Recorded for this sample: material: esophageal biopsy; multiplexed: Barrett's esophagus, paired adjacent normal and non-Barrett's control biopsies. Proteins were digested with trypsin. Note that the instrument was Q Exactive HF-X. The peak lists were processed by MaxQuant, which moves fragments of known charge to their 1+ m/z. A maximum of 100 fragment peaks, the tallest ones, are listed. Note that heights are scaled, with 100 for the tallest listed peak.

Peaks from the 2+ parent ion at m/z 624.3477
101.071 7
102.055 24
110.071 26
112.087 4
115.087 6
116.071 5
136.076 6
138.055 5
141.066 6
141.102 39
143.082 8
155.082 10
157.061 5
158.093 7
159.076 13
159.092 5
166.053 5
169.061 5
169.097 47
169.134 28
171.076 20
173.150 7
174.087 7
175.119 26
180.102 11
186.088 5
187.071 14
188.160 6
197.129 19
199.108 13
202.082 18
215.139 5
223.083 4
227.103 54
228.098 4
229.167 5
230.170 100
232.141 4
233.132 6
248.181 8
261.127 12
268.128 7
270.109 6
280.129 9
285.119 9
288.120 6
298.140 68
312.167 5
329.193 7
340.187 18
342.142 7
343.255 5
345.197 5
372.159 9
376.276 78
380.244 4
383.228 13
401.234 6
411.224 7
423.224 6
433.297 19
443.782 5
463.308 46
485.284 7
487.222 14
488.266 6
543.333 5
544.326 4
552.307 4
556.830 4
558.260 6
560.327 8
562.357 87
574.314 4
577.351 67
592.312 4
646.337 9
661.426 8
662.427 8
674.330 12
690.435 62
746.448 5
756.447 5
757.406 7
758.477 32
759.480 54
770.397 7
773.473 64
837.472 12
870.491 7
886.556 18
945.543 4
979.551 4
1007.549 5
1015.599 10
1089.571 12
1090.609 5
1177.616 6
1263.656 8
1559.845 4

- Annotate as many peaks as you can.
  376.276 = y1, 463.308 = y2, 577.351 = y3, 690.435 = y4, 837.472 = y5, 169.097 = b2, 298.140 = b3, 411.224 = b4, 558.260 = b5, 560.327 = y3-NH3, 773.473 = y5-CH4SO, 886.556 = y6-CH4SO, 1015.599 = y7-CH4SO, 280.129 = b3-H2O, 141.102 = a2, 383.228 = a4, 340.187 = internal-PEI, 487.222 = internal-PEIM(+15.99), 102.055 = immonium E, 230.170 = cleaved tag

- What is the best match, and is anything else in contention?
  APEIM(+15.99)LNSK(+229.16), very high

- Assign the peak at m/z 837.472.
  What appears at m/z 837.472 is y5, namely the last 5 residues (MLNSK), charge 1+.

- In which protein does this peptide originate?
  Mitogen-activated protein kinase 1 (MAPK1, P28482), residues 195 to 203 (shared; other genes: 1).

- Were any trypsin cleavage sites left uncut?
  No site was missed.

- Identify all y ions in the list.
  y1, y2, y3, y4 and y5.